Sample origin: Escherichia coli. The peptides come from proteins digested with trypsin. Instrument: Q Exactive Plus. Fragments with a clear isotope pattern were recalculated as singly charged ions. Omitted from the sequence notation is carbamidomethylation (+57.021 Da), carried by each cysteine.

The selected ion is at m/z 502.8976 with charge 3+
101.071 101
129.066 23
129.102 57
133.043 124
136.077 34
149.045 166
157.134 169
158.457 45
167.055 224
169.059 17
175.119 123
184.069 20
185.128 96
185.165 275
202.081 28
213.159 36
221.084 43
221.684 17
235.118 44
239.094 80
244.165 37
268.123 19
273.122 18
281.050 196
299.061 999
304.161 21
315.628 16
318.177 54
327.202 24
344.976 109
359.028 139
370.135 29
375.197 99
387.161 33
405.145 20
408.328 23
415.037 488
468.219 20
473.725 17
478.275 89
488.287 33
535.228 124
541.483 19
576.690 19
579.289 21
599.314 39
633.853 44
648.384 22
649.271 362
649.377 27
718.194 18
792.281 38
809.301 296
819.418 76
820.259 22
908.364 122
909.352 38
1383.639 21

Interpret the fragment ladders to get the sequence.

The precursor m/z of 502.8976 at charge 3+ translates to a neutral mass of 1505.671 Da.

Series: y; read from: C-terminus; start: water plus a proton (19.018):
y1 175.119: +156.101 = R
y2 304.161: +129.042 = E
y3 375.197: +71.036 = A
y4 535.228: +160.031 = C(+57.02)
y5 649.271: +114.043 = N
y6 809.301: +160.030 = C(+57.02)
y7 908.364: +99.063 = V
From the end of the y ladder to the whole peptide (MH+): 598.31 = a gap, left open

b series, read from the N-terminus, beginning at a proton (1.007):
b2 213.159: +212.152 = a gap (could be L/I + V, in either order)
b3 327.202: +114.043 = N
b? 599.314: +272.112 = a gap, left open

Putting the steps together: [212.152]N[272.112]VCNCAER. This is not a full sequence.

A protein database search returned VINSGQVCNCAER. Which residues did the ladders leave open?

VI weighs 212.152, for the gap of 212.152.
SGQ weighs 272.112, for the gap of 272.112.
Total: 1505.671 Da calculated, 1505.671 Da from the precursor.

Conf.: confident, 99%
Ion assignments: {"y5": 649.271, "y6": 809.301, "a2": 185.165, "imm(C(cam))": 133.043, "y4": 535.228, "y1": 175.119, "y7": 908.364, "imm(Q)": 101.071, "y3": 375.197, "b6": 599.314, "y6-NH3": 792.281, "b2": 213.159, "NSGQ internal": 387.161, "b3": 327.202, "y2": 304.161}